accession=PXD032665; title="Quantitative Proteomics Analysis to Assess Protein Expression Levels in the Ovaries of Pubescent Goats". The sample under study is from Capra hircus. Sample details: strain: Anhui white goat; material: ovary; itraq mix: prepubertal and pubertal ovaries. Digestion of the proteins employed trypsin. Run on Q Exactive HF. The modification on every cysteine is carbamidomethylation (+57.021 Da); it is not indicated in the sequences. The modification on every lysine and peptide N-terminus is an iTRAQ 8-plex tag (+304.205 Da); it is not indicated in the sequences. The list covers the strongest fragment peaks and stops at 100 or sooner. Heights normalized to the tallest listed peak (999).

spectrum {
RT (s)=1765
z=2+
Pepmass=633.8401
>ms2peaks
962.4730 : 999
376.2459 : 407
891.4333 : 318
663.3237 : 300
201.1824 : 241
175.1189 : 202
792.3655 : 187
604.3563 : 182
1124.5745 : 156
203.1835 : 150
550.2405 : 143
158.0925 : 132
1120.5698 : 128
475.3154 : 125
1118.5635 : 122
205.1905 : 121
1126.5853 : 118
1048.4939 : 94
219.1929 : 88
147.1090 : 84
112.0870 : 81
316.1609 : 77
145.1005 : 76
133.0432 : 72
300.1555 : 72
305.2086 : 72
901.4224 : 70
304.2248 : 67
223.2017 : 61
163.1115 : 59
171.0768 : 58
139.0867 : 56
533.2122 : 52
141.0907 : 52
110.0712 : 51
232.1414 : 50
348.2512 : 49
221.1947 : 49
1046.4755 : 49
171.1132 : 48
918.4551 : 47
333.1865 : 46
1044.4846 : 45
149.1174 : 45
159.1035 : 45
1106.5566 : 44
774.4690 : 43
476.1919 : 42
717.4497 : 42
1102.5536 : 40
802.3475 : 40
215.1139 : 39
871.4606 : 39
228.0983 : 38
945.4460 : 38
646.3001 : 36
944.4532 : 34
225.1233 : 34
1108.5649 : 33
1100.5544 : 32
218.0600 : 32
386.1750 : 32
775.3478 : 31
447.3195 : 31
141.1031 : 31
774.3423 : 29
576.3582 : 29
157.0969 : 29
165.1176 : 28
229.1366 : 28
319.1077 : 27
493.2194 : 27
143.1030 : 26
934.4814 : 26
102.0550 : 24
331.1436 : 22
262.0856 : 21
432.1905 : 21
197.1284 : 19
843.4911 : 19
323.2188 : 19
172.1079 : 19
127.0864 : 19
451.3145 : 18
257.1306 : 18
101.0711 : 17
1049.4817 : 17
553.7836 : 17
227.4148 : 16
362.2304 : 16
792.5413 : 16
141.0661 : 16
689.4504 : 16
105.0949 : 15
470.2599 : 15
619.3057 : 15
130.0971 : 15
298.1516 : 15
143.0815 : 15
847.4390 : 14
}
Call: AVELGCTGR, probability 99%
Modifications: only the fixed ones; Molecular formula: C45[13C]7H91N16[15N]O17S; Calculated monoisotopic mass: 1265.6705 Da; Cleavages seen: 8 of 8; Neutral mass: 1265.666 Da; Order not fixed by the main ion series: none
Annotation: y1 +R at 175.1189, y2 +G at 232.1414, y3 +T at 333.1865, y4 +C at 493.2194, y5 +G at 550.2405, y6 +L at 663.3237, y7 +E at 792.3655, y8 +V at 891.4333, b1 +A at 376.2459, b2 +V at 475.3154, b3 +E at 604.3563, b4 +L at 717.4497, b5 +G at 774.4690, b6 +C at 934.4814, y1-NH3 at 158.0925, y2-NH3 at 215.1139, y3-NH3 at 316.1609, y4-NH3 at 476.1919, y5-NH3 at 533.2122, y6-NH3 at 646.3001, y7-H2O at 774.3423, y7-NH3 at 775.3478, a1 at 348.2512, a2 at 447.3195, a3 at 576.3582, a4 at 689.4504, internal-ELG at 300.1555, internal-GCT at 319.1077, internal-LGC at 331.1436, internal-LGCT at 432.1905, imm. E at 102.0550, imm. R-NH3 at 112.0870, imm. C(cam) at 133.0432